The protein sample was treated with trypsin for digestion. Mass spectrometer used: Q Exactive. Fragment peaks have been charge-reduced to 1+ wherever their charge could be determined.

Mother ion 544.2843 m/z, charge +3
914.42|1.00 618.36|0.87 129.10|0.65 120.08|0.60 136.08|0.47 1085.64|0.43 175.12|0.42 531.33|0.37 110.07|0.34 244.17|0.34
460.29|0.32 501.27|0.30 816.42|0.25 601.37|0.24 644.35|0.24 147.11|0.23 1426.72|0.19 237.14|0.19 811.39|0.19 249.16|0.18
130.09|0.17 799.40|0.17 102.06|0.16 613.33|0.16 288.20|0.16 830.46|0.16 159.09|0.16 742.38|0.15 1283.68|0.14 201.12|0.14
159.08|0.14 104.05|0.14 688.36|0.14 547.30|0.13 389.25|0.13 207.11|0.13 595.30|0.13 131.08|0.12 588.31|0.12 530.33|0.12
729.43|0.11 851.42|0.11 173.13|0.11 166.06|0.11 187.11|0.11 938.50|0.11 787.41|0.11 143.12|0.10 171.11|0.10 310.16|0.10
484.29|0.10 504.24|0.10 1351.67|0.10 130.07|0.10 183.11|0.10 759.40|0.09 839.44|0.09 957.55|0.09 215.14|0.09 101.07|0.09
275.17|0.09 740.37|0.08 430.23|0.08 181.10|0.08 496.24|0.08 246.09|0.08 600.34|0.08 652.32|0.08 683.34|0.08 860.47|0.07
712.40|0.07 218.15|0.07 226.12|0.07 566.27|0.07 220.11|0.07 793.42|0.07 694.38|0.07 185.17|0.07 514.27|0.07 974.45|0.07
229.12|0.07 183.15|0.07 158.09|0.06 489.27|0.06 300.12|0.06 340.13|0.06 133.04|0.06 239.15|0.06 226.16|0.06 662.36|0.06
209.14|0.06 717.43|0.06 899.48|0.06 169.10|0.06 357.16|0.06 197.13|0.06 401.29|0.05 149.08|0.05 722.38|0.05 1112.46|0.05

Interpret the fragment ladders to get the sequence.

The neutral mass is 1629.831 Da for the 3+ precursor at m/z 544.2843.

y-ion ladder, read starting at the C-terminus, from H2O plus a proton (19.018):
y1 175.12: +156.10 = R
y2 288.20: +113.08 = L/I
y3 389.25: +101.05 = T
y4 460.29: +71.04 = A
y5 531.33: +71.04 = A
y6 618.36: +87.03 = S
y7 717.43: +99.07 = V
Gap between the last y ion and the whole peptide (MH+): 913.41 = residues left unassigned

b ladder as read from the N-terminus, with a proton (1.007) as the base:
b? 484.29: +483.28 = residues left unassigned
b? 613.33: +129.04 = E
b? 742.38: +129.05 = E
b? 799.40: +57.02 = G
b? 914.42: +115.02 = D

Result: (483.28 Da)EEGDVSAATLR, incomplete where a mass is shown. L stands for leucine or isoleucine, which have the same mass.

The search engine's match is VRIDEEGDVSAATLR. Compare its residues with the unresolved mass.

VRID weighs 483.281, for the gap of 483.28.
The whole peptide comes to 1629.832 Da, against 1629.831 measured.

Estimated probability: 0.99
What each peak is: imm. E = 102.06, y1-NH3 = 158.09, y1 = 175.12, b2-NH3 = 239.15, y2 = 288.20, y3 = 389.25, y4 = 460.29, b4 = 484.29, int(RIDE) = 514.27, y5 = 531.33, b5 = 613.33, y6 = 618.36, y7 = 717.43, b6 = 742.38, b7 = 799.40, b8 = 914.42